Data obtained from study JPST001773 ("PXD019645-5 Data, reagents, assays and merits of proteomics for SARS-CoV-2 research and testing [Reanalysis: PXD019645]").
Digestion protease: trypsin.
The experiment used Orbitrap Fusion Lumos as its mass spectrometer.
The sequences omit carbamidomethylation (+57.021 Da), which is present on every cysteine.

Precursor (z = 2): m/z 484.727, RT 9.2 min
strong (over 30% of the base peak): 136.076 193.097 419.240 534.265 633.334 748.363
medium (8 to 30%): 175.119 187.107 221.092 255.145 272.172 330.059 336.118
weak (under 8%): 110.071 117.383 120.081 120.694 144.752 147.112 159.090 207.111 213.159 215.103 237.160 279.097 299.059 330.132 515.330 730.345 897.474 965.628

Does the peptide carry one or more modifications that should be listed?
No reportable modification.

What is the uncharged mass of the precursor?
Mass (neutral) 967.439 Da, computed as (m/z − 1.00728) × 2.

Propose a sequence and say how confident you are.
GYDVDFPR
Estimated confidence: 99%
Close rivals: n/a

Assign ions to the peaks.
[(120.081, "F immonium"), (136.076, "Y immonium"), (175.119, "y1"), (187.107, "DV-CO internal"), (193.097, "a2"), (215.103, "DV internal"), (221.092, "b2"), (255.145, "y2-NH3"), (272.172, "y2"), (279.097, "YD internal"), (336.118, "b3"), (419.240, "y3"), (534.265, "y4"), (633.334, "y5"), (730.345, "y6-H2O"), (748.363, "y6")]